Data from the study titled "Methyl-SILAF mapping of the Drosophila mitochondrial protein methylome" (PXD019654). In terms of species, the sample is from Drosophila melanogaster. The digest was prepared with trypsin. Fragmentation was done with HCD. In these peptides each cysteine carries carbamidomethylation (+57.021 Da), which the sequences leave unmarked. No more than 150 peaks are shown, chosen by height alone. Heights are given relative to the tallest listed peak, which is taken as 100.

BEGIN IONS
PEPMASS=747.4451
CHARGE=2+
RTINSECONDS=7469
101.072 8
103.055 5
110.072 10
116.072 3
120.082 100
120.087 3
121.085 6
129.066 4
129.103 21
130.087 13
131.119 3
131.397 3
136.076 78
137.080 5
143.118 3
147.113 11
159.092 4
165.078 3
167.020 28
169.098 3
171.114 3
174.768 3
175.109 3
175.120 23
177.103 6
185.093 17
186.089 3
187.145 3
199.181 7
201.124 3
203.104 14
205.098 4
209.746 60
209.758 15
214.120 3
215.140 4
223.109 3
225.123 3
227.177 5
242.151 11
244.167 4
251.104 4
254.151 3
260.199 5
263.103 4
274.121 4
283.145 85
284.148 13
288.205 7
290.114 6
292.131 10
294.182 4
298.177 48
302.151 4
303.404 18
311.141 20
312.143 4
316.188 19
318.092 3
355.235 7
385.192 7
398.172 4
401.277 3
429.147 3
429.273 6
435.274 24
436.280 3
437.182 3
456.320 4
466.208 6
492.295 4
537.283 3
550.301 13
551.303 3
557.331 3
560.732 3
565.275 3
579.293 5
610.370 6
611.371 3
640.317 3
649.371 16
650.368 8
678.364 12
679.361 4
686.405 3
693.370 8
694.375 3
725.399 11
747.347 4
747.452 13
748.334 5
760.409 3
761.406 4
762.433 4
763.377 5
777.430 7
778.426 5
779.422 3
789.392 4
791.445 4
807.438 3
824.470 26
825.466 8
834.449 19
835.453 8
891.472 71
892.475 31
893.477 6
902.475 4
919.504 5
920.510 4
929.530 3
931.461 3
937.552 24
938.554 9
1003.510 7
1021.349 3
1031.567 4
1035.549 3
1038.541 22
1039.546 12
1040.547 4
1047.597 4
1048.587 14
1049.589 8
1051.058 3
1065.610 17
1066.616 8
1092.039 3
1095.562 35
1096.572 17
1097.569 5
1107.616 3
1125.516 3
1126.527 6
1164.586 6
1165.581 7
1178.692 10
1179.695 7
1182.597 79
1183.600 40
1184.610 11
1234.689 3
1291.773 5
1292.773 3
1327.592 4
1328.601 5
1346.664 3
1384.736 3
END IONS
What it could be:
  TTLLQIVDNHVIK - 0.99
Precursor error: +9.6 ppm; Backbone bonds with an ion: 9 of 12; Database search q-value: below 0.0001; Protein's organism: Drosophila melanogaster; Residues whose order the peaks leave open: N9-V11
Matched peaks: 101.072: Imm-Q, 110.072: Imm-H, 129.103: y1-H2O, 130.087: y1-NH3, 147.113: y1, 175.109: a2, 185.093: b2-H2O, 203.104: b2, 260.199: y2, 298.177: b3-H2O, 316.188: b3, 355.235: internal LLQ, 401.277: a4, 429.273: b4, 466.208: internal VDNH, 557.331: b5, 610.370: y5, 611.371: y5 isotope, 725.399: y6, 807.438: y7-NH3, 824.470: y7, 937.552: y8, 938.554: y8 isotope, 1047.597: y9-H2O, 1048.587: y9-NH3, 1049.589: y9-NH3 isotope, 1065.610: y9, 1066.616: y9 isotope, 1178.692: y10, 1179.695: y10 isotope, 1234.689: b11, 1291.773: y11, 1292.773: y11 isotope